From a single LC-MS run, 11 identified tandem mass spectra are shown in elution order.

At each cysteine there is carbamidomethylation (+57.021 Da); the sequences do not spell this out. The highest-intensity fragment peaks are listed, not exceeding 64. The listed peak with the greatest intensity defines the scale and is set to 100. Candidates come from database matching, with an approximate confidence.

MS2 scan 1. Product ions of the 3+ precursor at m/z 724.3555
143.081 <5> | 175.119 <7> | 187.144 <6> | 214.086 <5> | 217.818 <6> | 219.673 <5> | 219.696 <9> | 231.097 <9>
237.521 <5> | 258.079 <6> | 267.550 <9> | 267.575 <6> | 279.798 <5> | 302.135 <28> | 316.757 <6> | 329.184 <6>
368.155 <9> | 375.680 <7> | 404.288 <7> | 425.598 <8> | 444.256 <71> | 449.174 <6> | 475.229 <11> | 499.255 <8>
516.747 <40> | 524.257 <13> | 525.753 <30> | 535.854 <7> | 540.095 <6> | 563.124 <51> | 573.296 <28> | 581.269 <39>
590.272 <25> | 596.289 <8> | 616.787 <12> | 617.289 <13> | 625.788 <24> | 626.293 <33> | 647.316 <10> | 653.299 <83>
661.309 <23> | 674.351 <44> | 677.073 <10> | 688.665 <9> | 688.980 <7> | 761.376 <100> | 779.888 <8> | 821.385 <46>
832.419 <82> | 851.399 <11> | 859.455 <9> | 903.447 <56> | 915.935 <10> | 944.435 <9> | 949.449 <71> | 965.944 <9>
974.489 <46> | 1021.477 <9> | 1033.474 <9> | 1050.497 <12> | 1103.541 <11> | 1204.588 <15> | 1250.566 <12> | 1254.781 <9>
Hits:
#1 QQQREPAQTEAAASTEPATR as its M+1 isotope (90%)
Bonds covered: 10 of 19
From protein: ATP-dependent RNA helicase DDX51 (DDX51, Q8N8A6)
Organism: Homo sapiens
Stretches of unproven order: Q1-Q8, P17-T19
Fragment annotation:
m/z 143.081: internal AA
m/z 175.119: y1
m/z 231.097: internal TE
m/z 302.135: internal TEA
m/z 368.155: b3-NH3
m/z 375.680: b6-NH3(2+)
m/z 444.256: y4
m/z 475.229: b8-NH3(2+)
m/z 524.257: b4-NH3
m/z 525.753: b9-NH3(2+)
m/z 573.296: y5
m/z 590.272: b10-NH3(2+)
m/z 625.788: b11-NH3(2+)
m/z 626.293: b11-NH3(2+) M+1
m/z 653.299: b5-NH3
m/z 661.309: b12-NH3(2+)
m/z 674.351: y6
m/z 761.376: y7
m/z 821.385: b7-NH3
m/z 832.419: y8
m/z 903.447: y9
m/z 949.449: b8-NH3
m/z 974.489: y10
m/z 1050.497: b9-NH3
m/z 1103.541: y11
m/z 1204.588: y12
m/z 1250.566: b11-NH3

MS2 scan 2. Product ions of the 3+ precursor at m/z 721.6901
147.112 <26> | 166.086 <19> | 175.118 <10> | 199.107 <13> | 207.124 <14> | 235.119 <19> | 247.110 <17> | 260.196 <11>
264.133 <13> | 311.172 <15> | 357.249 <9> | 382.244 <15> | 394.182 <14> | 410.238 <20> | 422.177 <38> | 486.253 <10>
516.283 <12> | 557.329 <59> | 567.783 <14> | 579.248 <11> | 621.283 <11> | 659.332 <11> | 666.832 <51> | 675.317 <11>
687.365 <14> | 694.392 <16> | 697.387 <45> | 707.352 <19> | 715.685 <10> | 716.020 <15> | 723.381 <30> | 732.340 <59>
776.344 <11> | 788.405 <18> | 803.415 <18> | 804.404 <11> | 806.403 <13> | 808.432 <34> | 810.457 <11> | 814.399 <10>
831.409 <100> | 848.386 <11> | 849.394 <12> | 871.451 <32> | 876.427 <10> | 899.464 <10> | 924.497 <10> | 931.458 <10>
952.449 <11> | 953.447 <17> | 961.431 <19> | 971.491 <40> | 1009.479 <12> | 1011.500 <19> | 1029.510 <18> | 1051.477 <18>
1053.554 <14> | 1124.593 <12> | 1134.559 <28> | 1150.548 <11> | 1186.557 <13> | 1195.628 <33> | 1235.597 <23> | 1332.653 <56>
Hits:
#1 [Carbamyl]-GSPHPGVGVPTYYNHPEALK (99%)
Bonds covered: 12 of 19
From protein: Mitotic deacetylase-associated SANT domain protein (MIDEAS, Q6PJG2)
Organism: Homo sapiens
Stretches of unproven order: G1-H4, P5-V7, P16-A18
Fragment annotation:
m/z 147.112: y1
m/z 199.107: internal PT
m/z 207.124: internal PH-CO
m/z 235.119: internal PH
m/z 260.196: y2
m/z 311.172: internal PGVG
m/z 394.182: a4
m/z 410.238: internal PGVGV
m/z 422.177: b4
m/z 486.253: y8(2+)
m/z 557.329: y5
m/z 567.783: y9(2+)
m/z 666.832: y11(2+)
m/z 675.317: b7
m/z 694.392: y6
m/z 707.352: y12-H2O(2+)
m/z 715.685: prec-H2O(3+)
m/z 716.020: prec-NH3(3+)
m/z 732.340: b8
m/z 803.415: a9
m/z 808.432: y7
m/z 814.399: y15-NH3(2+)
m/z 831.409: b9
m/z 871.451: y16(2+)
m/z 931.458: y17-NH3(2+)
m/z 952.449: b18(2+)
m/z 971.491: y8
m/z 1011.500: b11-H2O
m/z 1029.510: b11
m/z 1134.559: y9
m/z 1235.597: y10
m/z 1332.653: y11

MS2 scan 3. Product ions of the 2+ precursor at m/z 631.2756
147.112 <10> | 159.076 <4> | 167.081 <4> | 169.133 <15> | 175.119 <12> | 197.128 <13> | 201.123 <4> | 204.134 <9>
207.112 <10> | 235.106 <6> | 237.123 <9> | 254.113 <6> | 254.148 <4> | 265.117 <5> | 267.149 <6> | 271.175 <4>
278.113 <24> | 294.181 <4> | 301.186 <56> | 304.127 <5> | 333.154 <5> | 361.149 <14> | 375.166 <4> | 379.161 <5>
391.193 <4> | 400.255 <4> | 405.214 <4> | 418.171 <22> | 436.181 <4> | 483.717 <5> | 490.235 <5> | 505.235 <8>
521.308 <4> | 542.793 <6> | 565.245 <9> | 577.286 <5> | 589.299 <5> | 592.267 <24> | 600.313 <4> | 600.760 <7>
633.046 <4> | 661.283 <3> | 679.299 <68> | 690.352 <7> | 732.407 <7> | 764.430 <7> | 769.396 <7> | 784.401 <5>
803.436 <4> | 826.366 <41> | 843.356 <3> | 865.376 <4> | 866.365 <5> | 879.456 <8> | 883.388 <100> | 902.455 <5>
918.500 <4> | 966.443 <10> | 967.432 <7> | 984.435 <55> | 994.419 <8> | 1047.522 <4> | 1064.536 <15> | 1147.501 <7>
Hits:
#1 [Carbamyl]-AYTGFSSNSER (99%)
Bonds covered: 9 of 10
From protein: Protein phosphatase 1G (PPM1G, O15355)
Organism: Homo sapiens
Stretches of unproven order: S9-E10
Fragment annotation:
m/z 159.076: internal TG
m/z 175.119: y1
m/z 207.112: internal FS-CO
m/z 235.106: internal FS
m/z 237.123: internal YT-CO
m/z 265.117: internal YT
m/z 278.113: b2
m/z 361.149: b3-H2O
m/z 379.161: b3
m/z 391.193: y3
m/z 418.171: b4-H2O
m/z 436.181: b4
m/z 483.717: y9-H2O(2+)
m/z 505.235: y4
m/z 592.267: y5
m/z 661.283: y6-H2O
m/z 679.299: y6
m/z 826.366: y7
m/z 865.376: y8-H2O
m/z 866.365: y8-NH3
m/z 883.388: y8
m/z 984.435: y9
m/z 1147.501: y10

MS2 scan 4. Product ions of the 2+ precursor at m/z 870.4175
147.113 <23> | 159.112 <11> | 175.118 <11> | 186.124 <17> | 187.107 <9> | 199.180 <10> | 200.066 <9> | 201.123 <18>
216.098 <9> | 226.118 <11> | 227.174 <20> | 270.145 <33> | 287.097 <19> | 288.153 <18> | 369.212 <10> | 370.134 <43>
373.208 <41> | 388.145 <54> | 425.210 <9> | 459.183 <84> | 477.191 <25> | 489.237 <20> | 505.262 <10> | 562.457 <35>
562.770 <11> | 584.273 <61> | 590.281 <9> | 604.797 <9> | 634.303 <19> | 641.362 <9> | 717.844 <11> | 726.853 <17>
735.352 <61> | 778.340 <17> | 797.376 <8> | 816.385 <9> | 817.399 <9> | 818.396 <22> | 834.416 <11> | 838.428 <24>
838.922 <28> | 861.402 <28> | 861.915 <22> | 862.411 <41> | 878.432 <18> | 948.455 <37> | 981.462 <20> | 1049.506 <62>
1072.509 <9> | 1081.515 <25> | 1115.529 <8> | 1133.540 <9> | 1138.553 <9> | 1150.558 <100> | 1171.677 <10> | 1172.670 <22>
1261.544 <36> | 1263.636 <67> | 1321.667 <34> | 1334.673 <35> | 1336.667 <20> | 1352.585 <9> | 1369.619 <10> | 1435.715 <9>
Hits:
#1 [Carbamyl]-SSSTALTTNVTEQTEK (99%)
Bonds covered: 11 of 15
From protein: Protein ELYS (AHCTF1, Q8WYP5)
Organism: Homo sapiens
Stretches of unproven order: S1-S3, Q13-E15
Fragment annotation:
m/z 147.113: y1
m/z 200.066: b2-H2O
m/z 201.123: internal VT
m/z 216.098: internal TN
m/z 287.097: b3-H2O
m/z 373.208: internal STAL
m/z 388.145: b4-H2O
m/z 459.183: b5-H2O
m/z 477.191: b5
m/z 505.262: y4
m/z 590.281: b6
m/z 634.303: y5
m/z 735.352: y6
m/z 817.399: y7-NH3
m/z 834.416: y7
m/z 861.402: prec-H2O(2+)
m/z 861.915: prec-NH3(2+)
m/z 862.411: prec-NH3(2+) M+1
m/z 948.455: y8
m/z 1049.506: y9
m/z 1133.540: y10-NH3
m/z 1150.558: y10
m/z 1263.636: y11
m/z 1334.673: y12
m/z 1435.715: y13

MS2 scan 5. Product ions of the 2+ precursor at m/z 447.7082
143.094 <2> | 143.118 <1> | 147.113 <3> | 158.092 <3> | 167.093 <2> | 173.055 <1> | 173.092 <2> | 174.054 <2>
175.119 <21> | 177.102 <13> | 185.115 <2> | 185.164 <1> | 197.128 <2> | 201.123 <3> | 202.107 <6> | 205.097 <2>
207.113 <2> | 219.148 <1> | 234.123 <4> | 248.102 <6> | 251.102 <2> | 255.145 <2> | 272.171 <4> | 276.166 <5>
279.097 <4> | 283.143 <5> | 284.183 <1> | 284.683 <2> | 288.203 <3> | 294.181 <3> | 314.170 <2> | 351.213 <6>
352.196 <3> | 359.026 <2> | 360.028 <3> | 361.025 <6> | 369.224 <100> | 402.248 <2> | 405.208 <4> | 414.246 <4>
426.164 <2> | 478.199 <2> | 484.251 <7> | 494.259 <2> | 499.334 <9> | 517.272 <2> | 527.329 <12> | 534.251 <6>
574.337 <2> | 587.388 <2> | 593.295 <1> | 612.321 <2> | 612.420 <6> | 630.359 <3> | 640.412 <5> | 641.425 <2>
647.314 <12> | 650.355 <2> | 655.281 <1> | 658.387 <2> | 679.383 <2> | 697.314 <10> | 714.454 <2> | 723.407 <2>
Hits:
#1 [Carbamyl]-GFYDPPR (99%)
Bonds covered: 5 of 6
From protein: Heterogeneous nuclear ribonucleoprotein H3 (HNRNPH3, P31942)
Organism: Homo sapiens
Stretches of unproven order: G1-F2
Fragment annotation:
m/z 158.092: y1-NH3
m/z 175.119: y1
m/z 248.102: b2
m/z 251.102: internal YD-CO
m/z 255.145: y2-NH3
m/z 272.171: y2
m/z 279.097: internal YD
m/z 351.213: y3-H2O
m/z 352.196: y3-NH3
m/z 369.224: y3
m/z 426.164: internal FYD
m/z 484.251: y4
m/z 647.314: y5

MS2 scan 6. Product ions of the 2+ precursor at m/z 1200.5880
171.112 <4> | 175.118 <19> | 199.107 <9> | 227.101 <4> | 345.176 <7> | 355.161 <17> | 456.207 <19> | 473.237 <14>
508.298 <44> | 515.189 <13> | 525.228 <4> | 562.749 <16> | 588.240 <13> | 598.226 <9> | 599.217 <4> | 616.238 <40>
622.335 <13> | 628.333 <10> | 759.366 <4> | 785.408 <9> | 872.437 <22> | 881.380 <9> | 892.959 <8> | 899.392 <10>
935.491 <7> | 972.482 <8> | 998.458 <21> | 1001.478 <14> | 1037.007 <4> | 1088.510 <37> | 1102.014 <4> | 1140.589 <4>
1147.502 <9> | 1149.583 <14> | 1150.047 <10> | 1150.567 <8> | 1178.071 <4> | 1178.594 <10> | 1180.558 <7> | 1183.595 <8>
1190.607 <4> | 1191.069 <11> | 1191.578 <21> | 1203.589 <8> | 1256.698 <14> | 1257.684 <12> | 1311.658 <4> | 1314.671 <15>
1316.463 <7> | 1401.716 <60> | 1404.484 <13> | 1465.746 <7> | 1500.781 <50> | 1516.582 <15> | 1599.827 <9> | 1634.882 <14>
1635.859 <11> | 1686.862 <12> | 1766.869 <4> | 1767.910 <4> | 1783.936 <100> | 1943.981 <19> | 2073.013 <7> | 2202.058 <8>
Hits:
#1 TPEQCPSVVSLLSESYNPHVR as its M+1 isotope (90%)
Bonds covered: 15 of 20
From protein: 26S proteasome non-ATPase regulatory subunit 1 (PSMD1, Q99460)
Organism: Homo sapiens
Stretches of unproven order: T1-P2, E3-Q4, P18-V20
Fragment annotation:
m/z 171.112: a2
m/z 175.118: y1
m/z 199.107: b2
m/z 227.101: internal PE
m/z 355.161: internal PEQ
m/z 456.207: b4
m/z 508.298: y4
m/z 515.189: internal PEQC
m/z 588.240: a5
m/z 598.226: b5-H2O
m/z 599.217: b5-NH3
m/z 616.238: b5
m/z 622.335: y5
m/z 785.408: y6
m/z 872.437: y7
m/z 881.380: b8-H2O
m/z 899.392: b8
m/z 972.482: y17(2+)
m/z 998.458: b9
m/z 1001.478: y8
m/z 1088.510: y9
m/z 1180.558: b11-H2O
m/z 1183.595: y10-H2O
m/z 1191.069: prec-H2O(2+)
m/z 1191.578: prec-NH3(2+)
m/z 1311.658: b12
m/z 1314.671: y11
m/z 1401.716: y12
m/z 1500.781: y13
m/z 1599.827: y14
m/z 1686.862: y15
m/z 1783.936: y16
m/z 1943.981: y17

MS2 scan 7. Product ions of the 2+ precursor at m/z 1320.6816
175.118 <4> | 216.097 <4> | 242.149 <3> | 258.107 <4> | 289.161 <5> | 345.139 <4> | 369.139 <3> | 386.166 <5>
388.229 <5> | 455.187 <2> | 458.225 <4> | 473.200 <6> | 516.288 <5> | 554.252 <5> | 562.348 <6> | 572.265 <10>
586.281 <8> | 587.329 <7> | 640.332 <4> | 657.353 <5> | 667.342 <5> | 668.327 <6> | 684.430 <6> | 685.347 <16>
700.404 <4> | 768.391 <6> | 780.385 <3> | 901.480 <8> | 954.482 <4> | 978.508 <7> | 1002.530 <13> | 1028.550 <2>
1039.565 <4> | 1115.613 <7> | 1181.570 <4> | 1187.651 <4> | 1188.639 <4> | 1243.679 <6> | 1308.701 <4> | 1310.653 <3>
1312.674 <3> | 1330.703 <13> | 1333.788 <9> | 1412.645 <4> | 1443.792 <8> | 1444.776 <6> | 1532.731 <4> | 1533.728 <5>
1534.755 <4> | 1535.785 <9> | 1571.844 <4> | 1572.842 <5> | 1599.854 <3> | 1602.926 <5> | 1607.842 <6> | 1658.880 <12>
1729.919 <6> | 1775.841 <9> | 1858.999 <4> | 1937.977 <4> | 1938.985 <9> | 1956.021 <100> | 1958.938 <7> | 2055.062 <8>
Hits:
#1 ISQEQVPEASQLSQLTSNLAQVNR (99%)
Bonds covered: 18 of 23
From protein: Zinc finger and BTB domain-containing protein 2 (ZBTB2, Q8N680)
Organism: Homo sapiens
Stretches of unproven order: I1-E4, P7-E8, S17-N18
Fragment annotation:
m/z 175.118: y1
m/z 216.097: internal SQ
m/z 242.149: internal QL
m/z 258.107: internal QE
m/z 289.161: y2
m/z 345.139: internal SQE
m/z 386.166: internal QEQ
m/z 388.229: y3
m/z 458.225: b4
m/z 473.200: internal SQEQ
m/z 516.288: y4
m/z 586.281: b5
m/z 587.329: y5
m/z 657.353: a6
m/z 667.342: b6-H2O
m/z 668.327: b6-NH3
m/z 685.347: b6
m/z 700.404: y6
m/z 901.480: y8
m/z 978.508: y18(2+)
m/z 1002.530: y9
m/z 1115.613: y10
m/z 1243.679: y11
m/z 1310.653: b12
m/z 1330.703: y12
m/z 1443.792: y13
m/z 1571.844: y14
m/z 1572.842: y14 M+1
m/z 1658.880: y15
m/z 1729.919: y16
m/z 1937.977: y18-H2O
m/z 1938.985: y18-NH3
m/z 1956.021: y18
m/z 2055.062: y19

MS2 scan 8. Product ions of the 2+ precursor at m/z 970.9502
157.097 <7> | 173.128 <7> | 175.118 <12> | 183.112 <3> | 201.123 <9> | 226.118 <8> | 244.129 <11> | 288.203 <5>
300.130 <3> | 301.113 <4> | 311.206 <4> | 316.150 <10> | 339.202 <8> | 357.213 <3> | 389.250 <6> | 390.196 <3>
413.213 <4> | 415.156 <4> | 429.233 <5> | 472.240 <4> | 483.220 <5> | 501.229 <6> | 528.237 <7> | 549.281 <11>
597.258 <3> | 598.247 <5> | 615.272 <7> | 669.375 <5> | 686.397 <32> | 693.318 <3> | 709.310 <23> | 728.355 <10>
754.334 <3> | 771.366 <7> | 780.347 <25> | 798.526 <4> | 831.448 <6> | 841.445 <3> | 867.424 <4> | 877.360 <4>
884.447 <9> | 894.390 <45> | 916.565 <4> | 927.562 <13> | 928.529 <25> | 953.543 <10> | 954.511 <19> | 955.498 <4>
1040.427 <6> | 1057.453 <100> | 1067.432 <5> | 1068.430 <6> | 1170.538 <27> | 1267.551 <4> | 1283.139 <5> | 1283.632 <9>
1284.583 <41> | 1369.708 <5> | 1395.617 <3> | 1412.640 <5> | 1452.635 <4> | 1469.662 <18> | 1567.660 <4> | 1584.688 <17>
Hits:
#1 [Carbamyl]-LSLDGQNIYNACCTLR (99%)
Bonds covered: 15 of 15
From protein: Polypyrimidine tract-binding protein 1 (PTBP1, P26599)
Organism: Homo sapiens
Stretches of unproven order: none
Fragment annotation:
m/z 157.097: b1
m/z 173.128: internal SL-CO
m/z 175.118: y1
m/z 183.112: internal SL-H2O
m/z 201.123: internal SL
m/z 226.118: b2-H2O
m/z 244.129: b2
m/z 288.203: y2
m/z 300.130: internal GQN
m/z 301.113: internal DGQ
m/z 316.150: internal SLD
m/z 339.202: b3-H2O
m/z 357.213: b3
m/z 389.250: y3
m/z 413.213: internal GQNI
m/z 415.156: internal DGQN
m/z 472.240: b4
m/z 549.281: y4
m/z 709.310: y5
m/z 754.334: b7-NH3
m/z 771.366: b7
m/z 780.347: y6
m/z 867.424: b8-NH3
m/z 877.360: y7-NH3
m/z 884.447: b8
m/z 894.390: y7
m/z 1040.427: y8-NH3
m/z 1057.453: y8
m/z 1170.538: y9
m/z 1267.551: y10-NH3
m/z 1284.583: y10
m/z 1395.617: y11-NH3
m/z 1412.640: y11
m/z 1452.635: y12-NH3
m/z 1469.662: y12
m/z 1567.660: y13-NH3
m/z 1584.688: y13

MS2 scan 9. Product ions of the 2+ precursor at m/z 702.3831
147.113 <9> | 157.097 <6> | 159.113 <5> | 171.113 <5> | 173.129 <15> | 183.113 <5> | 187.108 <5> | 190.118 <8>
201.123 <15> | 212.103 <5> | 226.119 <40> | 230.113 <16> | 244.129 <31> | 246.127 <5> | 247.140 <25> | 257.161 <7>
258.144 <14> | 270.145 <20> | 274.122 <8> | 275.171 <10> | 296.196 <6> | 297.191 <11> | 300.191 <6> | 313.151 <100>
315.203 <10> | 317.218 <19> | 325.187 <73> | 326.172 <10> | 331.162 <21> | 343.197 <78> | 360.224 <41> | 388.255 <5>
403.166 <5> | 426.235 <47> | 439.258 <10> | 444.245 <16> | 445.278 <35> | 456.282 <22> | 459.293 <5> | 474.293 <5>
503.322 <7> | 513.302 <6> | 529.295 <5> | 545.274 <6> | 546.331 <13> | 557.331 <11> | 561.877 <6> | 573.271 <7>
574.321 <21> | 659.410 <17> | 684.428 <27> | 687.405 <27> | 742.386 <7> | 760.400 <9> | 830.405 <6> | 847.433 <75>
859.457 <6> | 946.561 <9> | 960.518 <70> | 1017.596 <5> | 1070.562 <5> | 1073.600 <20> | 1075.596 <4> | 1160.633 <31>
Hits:
#1 [Carbamyl]-SISLLCLEGLQK (99%)
Bonds covered: 10 of 11
From protein: Fanconi anemia group I protein (FANCI, Q9NVI1)
Organism: Homo sapiens
Stretches of unproven order: S1-I2
Fragment annotation:
m/z 147.113: y1
m/z 171.113: internal GL
m/z 173.129: internal IS-CO
m/z 183.113: internal IS-H2O
m/z 201.123: internal IS
m/z 226.119: b2-H2O
m/z 244.129: b2
m/z 246.127: internal LC-CO
m/z 257.161: y2-H2O
m/z 258.144: y2-NH3
m/z 274.122: internal LC
m/z 275.171: y2
m/z 313.151: b3-H2O
m/z 331.162: b3
m/z 388.255: y3
m/z 403.166: internal CLE
m/z 426.235: b4-H2O
m/z 444.245: b4
m/z 445.278: y4
m/z 557.331: b5
m/z 574.321: y5
m/z 687.405: y6
m/z 830.405: y7-NH3
m/z 847.433: y7
m/z 960.518: y8
m/z 1073.600: y9
m/z 1160.633: y10

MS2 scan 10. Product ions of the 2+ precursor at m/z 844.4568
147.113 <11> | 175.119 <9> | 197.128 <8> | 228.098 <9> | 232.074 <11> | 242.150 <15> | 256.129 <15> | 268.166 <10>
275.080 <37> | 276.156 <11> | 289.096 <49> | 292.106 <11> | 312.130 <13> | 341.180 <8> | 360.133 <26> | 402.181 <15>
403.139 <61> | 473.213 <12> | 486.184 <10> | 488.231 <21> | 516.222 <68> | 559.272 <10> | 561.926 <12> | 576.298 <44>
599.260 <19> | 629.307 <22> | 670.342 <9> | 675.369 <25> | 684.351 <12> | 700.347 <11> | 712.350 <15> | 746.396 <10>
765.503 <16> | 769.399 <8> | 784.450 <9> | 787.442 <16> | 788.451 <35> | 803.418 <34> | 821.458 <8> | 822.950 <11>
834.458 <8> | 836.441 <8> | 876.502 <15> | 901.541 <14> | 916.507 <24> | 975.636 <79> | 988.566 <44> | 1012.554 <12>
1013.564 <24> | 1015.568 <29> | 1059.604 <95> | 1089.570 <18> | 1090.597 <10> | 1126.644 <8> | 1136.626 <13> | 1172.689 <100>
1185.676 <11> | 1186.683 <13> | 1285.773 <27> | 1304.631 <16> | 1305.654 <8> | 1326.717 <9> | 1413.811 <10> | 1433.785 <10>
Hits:
#1 [Carbamyl]-ACQIIASILVGKDEK (99%)
Bonds covered: 12 of 14
From protein: DNA-directed RNA polymerase III subunit RPC1 (POLR3A, O14802)
Organism: Homo sapiens
Stretches of unproven order: G11-D13
Fragment annotation:
m/z 147.113: y1
m/z 242.150: internal QI
m/z 275.080: b2
m/z 276.156: y2
m/z 289.096: internal CQ
m/z 402.181: internal CQI
m/z 403.139: b3
m/z 488.231: a4
m/z 516.222: b4
m/z 559.272: y5-NH3
m/z 576.298: y5
m/z 629.307: b5
m/z 675.369: y6
m/z 700.347: b6
m/z 787.442: y14(2+)
m/z 788.451: y7
m/z 901.541: y8
m/z 988.566: y9
m/z 1059.604: y10
m/z 1172.689: y11
m/z 1285.773: y12

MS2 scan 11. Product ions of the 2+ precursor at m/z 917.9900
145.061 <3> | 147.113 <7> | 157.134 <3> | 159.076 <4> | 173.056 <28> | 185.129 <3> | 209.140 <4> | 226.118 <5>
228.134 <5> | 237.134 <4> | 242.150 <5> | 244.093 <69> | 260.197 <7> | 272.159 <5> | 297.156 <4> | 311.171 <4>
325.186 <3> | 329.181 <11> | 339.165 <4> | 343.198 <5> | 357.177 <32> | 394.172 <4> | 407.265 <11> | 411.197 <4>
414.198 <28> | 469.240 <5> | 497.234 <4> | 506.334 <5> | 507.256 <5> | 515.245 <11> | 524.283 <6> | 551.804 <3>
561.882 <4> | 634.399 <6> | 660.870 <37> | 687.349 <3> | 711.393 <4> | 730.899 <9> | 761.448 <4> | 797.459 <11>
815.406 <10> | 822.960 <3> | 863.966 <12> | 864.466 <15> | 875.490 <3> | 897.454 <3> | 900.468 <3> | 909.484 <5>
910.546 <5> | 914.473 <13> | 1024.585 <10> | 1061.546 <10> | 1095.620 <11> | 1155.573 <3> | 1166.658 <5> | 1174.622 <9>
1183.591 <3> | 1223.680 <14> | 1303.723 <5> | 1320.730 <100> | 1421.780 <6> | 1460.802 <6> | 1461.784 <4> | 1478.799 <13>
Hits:
#1 [Carbamyl]-EALGTPGAANLYQVFIK (99%)
Bonds covered: 16 of 16
From protein: Proto-oncogene vav (VAV1, P15498)
Organism: Homo sapiens
Stretches of unproven order: none
Fragment annotation:
m/z 145.061: a1
m/z 147.113: y1
m/z 157.134: internal AL-CO
m/z 159.076: internal GT
m/z 173.056: b1
m/z 185.129: internal AL
m/z 226.118: internal PGA
m/z 228.134: internal NL
m/z 242.150: internal ALG
m/z 244.093: b2
m/z 260.197: y2
m/z 272.159: internal LGT
m/z 297.156: internal PGAA
m/z 329.181: a3
m/z 339.165: b3-H2O
m/z 343.198: internal ALGT
m/z 357.177: b3
m/z 407.265: y3
m/z 411.197: internal PGAAN
m/z 414.198: b4
m/z 497.234: b5-H2O
m/z 506.334: y4
m/z 515.245: b5
m/z 524.283: internal PGAANL
m/z 634.399: y5
m/z 660.870: y12(2+)
m/z 711.393: y13(2+)
m/z 730.899: y14-H2O(2+)
m/z 797.459: y6
m/z 822.960: y16-H2O(2+)
m/z 909.484: prec-NH3(2+)
m/z 910.546: y7
m/z 1024.585: y8
m/z 1095.620: y9
m/z 1166.658: y10
m/z 1223.680: y11
m/z 1320.730: y12
m/z 1421.780: y13
m/z 1460.802: y14-H2O
m/z 1461.784: y14-NH3
m/z 1478.799: y14

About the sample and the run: The analysed material came from Homo sapiens. Sample conditions: strain: NB4; material: cells; medium: RPMI-1640; method: label-free nanoLC-MS/MS, Q Exactive, Top10 HCD. Digestion protease: trypsin. The experiment used HCD for fragmentation.